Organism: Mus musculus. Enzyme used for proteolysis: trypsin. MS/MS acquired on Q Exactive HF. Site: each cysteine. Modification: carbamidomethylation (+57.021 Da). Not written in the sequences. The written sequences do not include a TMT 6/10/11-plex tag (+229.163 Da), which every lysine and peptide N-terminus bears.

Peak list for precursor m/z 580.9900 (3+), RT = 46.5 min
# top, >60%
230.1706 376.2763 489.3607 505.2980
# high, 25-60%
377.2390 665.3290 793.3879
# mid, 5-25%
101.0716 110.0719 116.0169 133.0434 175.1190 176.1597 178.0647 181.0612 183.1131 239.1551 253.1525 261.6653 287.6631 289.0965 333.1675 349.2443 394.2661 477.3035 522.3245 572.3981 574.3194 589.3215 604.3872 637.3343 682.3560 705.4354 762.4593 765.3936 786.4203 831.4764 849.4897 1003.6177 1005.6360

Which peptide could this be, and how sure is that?
#1 FQCQVSGTDLK - probable, 90%

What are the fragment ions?
101.07: imm Q
133.04: imm C(cam)
230.17: whole tag
289.10: int(QC)
349.24: a1
376.28: y1
377.24: b1
477.30: a2
489.36: y2
505.30: b2
604.39: y3
637.33: a3
665.33: b3
705.44: y4
762.46: y5
765.39: a4
793.39: b4
831.48: y6-H2O
849.49: y6

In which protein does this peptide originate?
Titin (Ttn, A2ASS6), residues 3370 to 3380.